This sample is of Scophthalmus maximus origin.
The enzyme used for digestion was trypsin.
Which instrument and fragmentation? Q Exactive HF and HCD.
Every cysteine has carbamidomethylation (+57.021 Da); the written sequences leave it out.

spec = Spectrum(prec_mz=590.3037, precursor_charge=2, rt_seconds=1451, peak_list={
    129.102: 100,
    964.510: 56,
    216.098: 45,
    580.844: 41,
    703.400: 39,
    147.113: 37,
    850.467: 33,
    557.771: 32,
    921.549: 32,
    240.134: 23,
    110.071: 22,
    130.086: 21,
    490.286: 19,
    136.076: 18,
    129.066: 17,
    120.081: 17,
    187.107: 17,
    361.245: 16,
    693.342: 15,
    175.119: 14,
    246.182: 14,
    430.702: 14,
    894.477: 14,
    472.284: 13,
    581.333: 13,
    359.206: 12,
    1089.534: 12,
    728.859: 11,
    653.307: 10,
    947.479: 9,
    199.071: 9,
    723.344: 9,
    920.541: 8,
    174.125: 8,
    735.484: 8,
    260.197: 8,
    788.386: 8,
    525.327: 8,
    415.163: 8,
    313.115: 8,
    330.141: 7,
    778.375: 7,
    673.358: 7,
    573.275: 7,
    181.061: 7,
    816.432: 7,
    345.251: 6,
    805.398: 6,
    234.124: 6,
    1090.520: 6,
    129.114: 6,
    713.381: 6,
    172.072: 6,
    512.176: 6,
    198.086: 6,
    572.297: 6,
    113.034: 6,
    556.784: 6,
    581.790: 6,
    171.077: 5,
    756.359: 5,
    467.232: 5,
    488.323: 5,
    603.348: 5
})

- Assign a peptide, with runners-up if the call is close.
  TNNFNVETLK (confidence 99%)

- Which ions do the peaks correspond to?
  120.081	Imm-F
129.102	y1-H2O
130.086	y1-NH3
147.113	y1
198.086	b2-H2O
199.071	b2-NH3
216.098	b2
260.197	y2
313.115	b3-NH3
330.141	b3
361.245	y3
490.286	y4
581.790	p-NH3²⁺
703.400	y6
850.467	y7
947.479	y8-NH3
964.510	y8

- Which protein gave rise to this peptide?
  Glycogen [starch] synthase (gys1, A0A8D3D1B1), residues 384 to 393; the same sequence is also encoded elsewhere (other genes: 1).

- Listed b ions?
  b2 and b3.

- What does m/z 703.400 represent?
  Ion y6 is the peak at m/z 703.400: the last 6 residues (NVETLK), charge 1+.

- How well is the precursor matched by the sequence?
  Theory gives m/z 590.3039; the error is then -0.3 ppm.